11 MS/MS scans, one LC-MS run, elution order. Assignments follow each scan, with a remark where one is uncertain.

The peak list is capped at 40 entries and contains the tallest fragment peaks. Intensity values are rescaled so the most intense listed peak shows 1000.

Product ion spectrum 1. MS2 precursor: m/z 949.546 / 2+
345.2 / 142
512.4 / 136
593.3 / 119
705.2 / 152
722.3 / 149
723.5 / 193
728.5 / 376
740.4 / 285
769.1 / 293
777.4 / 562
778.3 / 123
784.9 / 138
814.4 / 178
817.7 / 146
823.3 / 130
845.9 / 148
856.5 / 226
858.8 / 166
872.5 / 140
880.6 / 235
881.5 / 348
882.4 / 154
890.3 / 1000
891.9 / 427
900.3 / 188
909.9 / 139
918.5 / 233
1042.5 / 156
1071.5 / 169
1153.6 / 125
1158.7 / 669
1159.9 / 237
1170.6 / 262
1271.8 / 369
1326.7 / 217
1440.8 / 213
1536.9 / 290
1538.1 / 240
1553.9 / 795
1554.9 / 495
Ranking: no peptide assigned

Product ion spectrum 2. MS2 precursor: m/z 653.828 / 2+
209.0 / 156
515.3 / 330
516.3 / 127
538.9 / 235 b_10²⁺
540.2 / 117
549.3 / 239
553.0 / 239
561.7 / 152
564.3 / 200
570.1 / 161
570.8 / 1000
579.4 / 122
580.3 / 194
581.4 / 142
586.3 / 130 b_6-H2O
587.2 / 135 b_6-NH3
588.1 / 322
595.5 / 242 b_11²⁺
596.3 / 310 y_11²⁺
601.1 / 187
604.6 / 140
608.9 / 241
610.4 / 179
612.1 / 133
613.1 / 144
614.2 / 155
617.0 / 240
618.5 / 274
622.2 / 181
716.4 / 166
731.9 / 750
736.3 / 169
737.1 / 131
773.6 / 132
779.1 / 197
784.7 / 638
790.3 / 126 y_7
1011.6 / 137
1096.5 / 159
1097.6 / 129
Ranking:
- DEKGSSSQKELV | 70%

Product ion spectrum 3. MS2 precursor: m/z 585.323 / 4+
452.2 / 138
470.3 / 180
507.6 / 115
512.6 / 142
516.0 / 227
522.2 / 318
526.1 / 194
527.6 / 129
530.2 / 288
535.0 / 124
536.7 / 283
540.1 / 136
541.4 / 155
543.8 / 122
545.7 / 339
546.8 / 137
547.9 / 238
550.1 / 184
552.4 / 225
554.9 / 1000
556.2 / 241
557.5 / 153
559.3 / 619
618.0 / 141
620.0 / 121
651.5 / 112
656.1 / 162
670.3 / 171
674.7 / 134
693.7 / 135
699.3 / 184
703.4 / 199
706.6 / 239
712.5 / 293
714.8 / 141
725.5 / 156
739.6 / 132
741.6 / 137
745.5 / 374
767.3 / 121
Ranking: no reliable match

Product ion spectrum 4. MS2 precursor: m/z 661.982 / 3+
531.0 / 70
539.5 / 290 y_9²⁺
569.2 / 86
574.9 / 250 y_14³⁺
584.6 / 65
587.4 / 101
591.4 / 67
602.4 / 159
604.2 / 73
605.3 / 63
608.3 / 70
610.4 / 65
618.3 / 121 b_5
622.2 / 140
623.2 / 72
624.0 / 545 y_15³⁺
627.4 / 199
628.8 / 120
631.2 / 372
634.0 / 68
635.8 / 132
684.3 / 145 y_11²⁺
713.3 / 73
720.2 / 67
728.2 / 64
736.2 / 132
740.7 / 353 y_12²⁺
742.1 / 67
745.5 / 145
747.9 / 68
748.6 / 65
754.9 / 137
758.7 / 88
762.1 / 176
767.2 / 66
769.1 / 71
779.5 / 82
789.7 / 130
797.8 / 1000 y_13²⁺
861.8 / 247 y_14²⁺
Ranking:
- DFKNLC[Carbamidomethyl]EPGRNRSEYV | 95%
Bond coverage: 6 of 15; Organism: Schizosaccharomyces pombe; Residues the ladder does not order: C6-E7, P8-V16

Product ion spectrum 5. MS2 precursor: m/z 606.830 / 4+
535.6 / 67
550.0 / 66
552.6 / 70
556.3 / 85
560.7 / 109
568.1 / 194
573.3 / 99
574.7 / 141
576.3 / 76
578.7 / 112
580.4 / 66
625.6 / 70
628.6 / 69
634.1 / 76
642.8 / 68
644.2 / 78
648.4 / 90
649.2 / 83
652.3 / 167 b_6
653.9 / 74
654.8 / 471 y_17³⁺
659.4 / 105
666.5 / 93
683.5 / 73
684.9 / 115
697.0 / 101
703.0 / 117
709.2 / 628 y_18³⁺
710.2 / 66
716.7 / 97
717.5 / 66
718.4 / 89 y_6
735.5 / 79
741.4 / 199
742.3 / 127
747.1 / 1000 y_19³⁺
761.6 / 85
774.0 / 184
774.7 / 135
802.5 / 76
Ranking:
- DANYSTIRHLTIHLAKIKENS | 95%
Bond coverage: 5 of 20; Organism: Schizosaccharomyces pombe; Residues the ladder does not order: D1-A2, S5-T6, I7-A15, K16-S21

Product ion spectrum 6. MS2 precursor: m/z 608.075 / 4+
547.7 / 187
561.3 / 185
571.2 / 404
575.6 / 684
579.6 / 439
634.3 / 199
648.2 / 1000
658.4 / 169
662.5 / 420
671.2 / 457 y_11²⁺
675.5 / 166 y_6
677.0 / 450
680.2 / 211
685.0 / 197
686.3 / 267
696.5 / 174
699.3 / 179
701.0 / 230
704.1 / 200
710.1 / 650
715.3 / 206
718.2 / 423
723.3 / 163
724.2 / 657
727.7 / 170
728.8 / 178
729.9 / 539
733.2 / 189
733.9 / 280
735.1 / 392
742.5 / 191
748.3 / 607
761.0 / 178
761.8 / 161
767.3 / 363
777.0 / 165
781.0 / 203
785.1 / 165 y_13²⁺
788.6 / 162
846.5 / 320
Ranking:
- DKQVKFDVEPFRKHC[Carbamidomethyl]LVNGL | 85%
Bond coverage: 3 of 19; Organism: Schizosaccharomyces pombe; Residues the ladder does not order: D1-D7, V8-E9, P10-H14, C15-L20

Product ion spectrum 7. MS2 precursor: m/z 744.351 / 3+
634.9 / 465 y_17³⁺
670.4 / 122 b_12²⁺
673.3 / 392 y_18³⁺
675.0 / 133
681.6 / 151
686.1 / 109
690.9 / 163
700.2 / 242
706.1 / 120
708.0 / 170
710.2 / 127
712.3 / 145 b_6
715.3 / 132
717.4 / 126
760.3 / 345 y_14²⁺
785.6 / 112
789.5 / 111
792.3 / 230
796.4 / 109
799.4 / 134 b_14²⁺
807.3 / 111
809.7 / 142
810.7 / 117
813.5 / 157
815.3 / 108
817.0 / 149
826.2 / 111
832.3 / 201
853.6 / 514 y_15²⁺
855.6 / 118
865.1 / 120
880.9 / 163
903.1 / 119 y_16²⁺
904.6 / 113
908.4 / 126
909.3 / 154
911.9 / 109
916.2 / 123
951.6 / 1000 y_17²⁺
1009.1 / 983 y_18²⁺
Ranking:
- DVDPVWPSSEVKEEEAGEKT | 90%
Bond coverage: 7 of 19; Organism: Schizosaccharomyces pombe; Residues the ladder does not order: D1-V2, P7-K12, E15-T20

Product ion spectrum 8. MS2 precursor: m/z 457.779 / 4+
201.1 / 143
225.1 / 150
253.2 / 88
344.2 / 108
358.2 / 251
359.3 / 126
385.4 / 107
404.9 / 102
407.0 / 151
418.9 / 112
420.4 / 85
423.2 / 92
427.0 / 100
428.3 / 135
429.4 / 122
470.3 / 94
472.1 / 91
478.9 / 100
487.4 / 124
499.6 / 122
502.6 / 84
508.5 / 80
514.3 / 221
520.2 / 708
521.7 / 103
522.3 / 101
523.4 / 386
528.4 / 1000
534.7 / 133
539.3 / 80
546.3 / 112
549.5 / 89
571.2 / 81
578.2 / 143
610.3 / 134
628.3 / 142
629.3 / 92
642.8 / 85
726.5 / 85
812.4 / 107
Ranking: no reliable match

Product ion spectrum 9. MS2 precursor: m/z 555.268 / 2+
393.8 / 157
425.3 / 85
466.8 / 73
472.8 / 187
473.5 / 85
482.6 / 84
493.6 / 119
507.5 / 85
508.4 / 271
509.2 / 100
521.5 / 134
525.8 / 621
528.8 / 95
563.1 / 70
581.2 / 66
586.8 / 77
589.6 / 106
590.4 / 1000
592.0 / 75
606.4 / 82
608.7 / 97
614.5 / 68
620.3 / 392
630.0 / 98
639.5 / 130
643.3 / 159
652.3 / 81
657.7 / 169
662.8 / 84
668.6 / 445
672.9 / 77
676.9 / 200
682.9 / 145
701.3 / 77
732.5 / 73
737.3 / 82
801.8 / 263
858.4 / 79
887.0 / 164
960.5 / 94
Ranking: unknown

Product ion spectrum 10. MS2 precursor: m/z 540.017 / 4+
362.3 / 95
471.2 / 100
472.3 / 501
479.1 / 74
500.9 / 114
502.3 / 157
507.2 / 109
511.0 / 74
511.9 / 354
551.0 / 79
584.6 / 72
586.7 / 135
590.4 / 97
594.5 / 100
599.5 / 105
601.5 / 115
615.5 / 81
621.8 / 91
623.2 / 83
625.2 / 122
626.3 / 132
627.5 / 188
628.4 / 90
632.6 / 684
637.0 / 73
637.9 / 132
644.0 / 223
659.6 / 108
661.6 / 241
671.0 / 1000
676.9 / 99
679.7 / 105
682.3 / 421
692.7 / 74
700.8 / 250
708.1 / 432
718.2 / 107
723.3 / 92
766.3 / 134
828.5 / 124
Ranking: no reliable match

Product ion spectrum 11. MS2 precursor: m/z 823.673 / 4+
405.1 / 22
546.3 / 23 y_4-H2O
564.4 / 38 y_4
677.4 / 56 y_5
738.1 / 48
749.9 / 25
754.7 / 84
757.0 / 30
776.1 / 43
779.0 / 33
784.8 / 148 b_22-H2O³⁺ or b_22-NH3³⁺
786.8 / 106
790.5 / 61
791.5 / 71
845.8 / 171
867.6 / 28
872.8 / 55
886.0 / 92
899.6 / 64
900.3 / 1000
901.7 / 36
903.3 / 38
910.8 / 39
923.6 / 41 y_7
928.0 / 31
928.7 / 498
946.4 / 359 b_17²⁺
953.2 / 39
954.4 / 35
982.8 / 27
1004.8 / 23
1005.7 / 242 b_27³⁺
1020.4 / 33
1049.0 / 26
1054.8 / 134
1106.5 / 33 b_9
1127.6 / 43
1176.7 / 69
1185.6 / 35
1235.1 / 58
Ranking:
- DTLKESFERARSEALASFGDGTVFIERFL | 90%
Bond coverage: 6 of 28; Organism: Schizosaccharomyces pombe; Residues the ladder does not order: D1-R9, A10-S17, F18-T22, V23-F24, E26-R27, F28-L29

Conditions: Biological source: Schizosaccharomyces pombe OY26. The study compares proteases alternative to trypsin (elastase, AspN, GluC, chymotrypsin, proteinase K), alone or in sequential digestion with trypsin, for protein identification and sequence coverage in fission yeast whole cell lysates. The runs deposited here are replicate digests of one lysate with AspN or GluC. For digestion, Asp-N was used. Fragmentation: CID; instrument: LTQ Orbitrap Elite. Fragments were measured at unit resolution, so match them within 0.5 m/z.